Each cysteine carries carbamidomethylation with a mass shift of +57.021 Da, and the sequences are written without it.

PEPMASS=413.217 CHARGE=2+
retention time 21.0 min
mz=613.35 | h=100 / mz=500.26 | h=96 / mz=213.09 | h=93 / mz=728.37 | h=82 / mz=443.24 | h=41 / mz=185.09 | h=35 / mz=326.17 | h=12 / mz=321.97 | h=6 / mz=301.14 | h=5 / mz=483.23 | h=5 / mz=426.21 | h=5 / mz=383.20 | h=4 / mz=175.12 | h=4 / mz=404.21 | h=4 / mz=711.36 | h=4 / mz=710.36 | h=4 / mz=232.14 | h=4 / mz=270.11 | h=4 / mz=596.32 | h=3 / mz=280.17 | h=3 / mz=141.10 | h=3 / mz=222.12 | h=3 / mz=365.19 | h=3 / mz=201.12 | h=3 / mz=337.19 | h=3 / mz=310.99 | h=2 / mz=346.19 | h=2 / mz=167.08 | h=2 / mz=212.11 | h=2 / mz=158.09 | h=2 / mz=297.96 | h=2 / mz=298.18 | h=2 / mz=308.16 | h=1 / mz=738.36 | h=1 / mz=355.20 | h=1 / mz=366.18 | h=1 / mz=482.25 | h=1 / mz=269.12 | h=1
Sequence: PDLGPNGR 0.99
Mods: none
Organism: Homo sapiens
Measured neutral mass: 824.419 Da
Order not fixed by the main ion series: none
Peak annotations:
| m/z | ion |
|---|---|
| 175.12 | y1 |
| 232.14 | y2 |
| 346.19 | y3 |
| 443.24 | y4 |
| 222.12 | y4++ |
| 500.26 | y5 |
| 613.35 | y6 |
| 728.37 | y7 |
| 213.09 | b2 |
| 326.17 | b3 |
| 383.20 | b4 |
| 158.09 | y1-NH3 |
| 426.21 | y4-NH3 |
| 483.23 | y5-NH3 |
| 596.32 | y6-NH3 |
| 710.36 | y7-H2O |
| 308.16 | b3-H2O |
| 365.19 | b4-H2O |
| 185.09 | a2 |
| 298.18 | a3 |
| 355.20 | a4 |
| 404.21 | precursor-H2O++ |
| 212.11 | int. PN |
| 269.12 | int. GPN |

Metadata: The sample originates from Homo sapiens. Peptides were fragmented with HCD.